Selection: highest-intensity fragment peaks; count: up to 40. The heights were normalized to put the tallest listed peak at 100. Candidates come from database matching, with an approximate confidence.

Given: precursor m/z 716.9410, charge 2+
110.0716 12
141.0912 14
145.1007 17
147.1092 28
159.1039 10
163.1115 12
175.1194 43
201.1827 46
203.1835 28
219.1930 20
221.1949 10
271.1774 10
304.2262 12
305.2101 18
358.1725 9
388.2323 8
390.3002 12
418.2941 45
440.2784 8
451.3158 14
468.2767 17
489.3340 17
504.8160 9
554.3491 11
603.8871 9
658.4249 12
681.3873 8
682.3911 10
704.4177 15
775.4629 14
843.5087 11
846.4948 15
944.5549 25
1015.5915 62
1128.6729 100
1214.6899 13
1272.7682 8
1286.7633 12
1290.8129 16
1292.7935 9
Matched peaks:
| m/z | ion |
|---|---|
| 175.1194 | y1 |
| 271.1774 | y2-NH3 |
| 358.1725 | int. ATNA |
| 390.3002 | a1 |
| 418.2941 | b1 |
| 489.3340 | b2 |
| 658.4249 | y6 |
| 704.4177 | b4 |
| 775.4629 | b5 |
| 843.5087 | y8 |
| 846.4948 | b6 |
| 944.5549 | y9 |
| 1015.5915 | y10 |
Peptide call: (+304.21)-LATNAAVTVLR
Confidence: secure
Modified residues: an iTRAQ 8-plex tag on the N-terminus
Elemental formula: C56[13C]7H113N18[15N]O18
Mass error: -2.9 ppm
Bond coverage: 7 of 10
Protein match: T-complex protein 1 subunit theta (CCT8, A0A452F2N4)
Residues: 510-520
Protein's organism: Capra hircus
Measured neutral mass: 1431.867 Da
Residues the ladder does not order: V7-L10

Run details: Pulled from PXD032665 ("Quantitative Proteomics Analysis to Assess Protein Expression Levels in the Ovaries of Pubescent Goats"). Origin (species): Capra hircus. Sample details: strain: Anhui white goat; material: ovary; itraq mix: prepubertal and pubertal ovaries. Protein digestion was performed with trypsin. Analysis was carried out on Q Exactive HF.